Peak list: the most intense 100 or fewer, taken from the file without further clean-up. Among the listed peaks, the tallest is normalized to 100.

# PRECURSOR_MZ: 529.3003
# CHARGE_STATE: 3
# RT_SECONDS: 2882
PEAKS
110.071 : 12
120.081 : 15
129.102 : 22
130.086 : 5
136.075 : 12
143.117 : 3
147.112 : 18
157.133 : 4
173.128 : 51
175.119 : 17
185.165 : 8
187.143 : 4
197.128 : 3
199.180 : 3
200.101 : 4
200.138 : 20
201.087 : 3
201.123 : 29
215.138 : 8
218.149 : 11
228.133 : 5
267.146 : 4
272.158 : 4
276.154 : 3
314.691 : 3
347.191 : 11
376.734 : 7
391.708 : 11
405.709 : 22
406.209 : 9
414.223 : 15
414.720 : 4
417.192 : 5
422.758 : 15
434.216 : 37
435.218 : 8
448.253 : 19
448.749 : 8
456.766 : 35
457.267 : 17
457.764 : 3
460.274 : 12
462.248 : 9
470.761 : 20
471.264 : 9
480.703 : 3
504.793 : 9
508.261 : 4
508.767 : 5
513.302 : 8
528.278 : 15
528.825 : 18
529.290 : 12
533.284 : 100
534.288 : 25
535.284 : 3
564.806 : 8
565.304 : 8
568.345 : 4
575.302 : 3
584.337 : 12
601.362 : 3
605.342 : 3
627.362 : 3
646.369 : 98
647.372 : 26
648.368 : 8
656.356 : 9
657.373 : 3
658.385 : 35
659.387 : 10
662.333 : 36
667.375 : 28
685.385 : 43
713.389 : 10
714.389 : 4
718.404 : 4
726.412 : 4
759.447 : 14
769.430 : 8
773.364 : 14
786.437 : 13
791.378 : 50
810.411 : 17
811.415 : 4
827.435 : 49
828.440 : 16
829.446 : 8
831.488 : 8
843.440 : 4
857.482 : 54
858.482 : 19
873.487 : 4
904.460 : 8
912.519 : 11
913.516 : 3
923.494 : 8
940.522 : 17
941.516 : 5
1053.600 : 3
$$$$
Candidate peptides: {"KREELGNILVQMR": "confident"}
Mods: none | Formula: C67H120N22O20S | Precursor mass error: +1.3 ppm | Matched intensity: 41% | Bonds covered: 6 of 12 | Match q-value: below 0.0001 | Order not fixed by the main ion series: K1-G6, Q11-M12
Ions assigned:
- y1, 175.119
- y4++, 267.146
- b7-NH3++, 405.709
- b7-NH3++ isotope, 406.209
- b7++, 414.223
- b7++ isotope, 414.720
- y3-NH3, 417.192
- y3, 434.216
- y3 isotope, 435.218
- b8-NH3++, 462.248
- b8++, 470.761
- b8++ isotope, 471.264
- int(REEL), 528.278
- y4, 533.284
- y4 isotope, 534.288
- y5, 646.369
- y5 isotope, 647.372
- b6, 713.389
- b6 isotope, 714.389
- y6, 759.447
- b7-NH3, 810.411
- b7-NH3 isotope, 811.415
- b7, 827.435
- b7 isotope, 828.440
- b7 2nd isotope, 829.446
- y7, 873.487
- a8, 912.519
- a8 isotope, 913.516
- b8-NH3, 923.494
- b8, 940.522
- b9, 1053.600
Another precursor seems to contribute: LGKVDATIESDLAEK, 3+, precursor 530.29. Ions: y1 147.112, y2 276.154, y3 347.191, y4 460.274, b5 513.302, y5 575.302, b6 584.337, y6 662.333, b7 685.385, y7 791.378, y8 904.460

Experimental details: Source species: Nasonia vitripennis. Enzyme: trypsin. MS instrument: Q Exactive HF.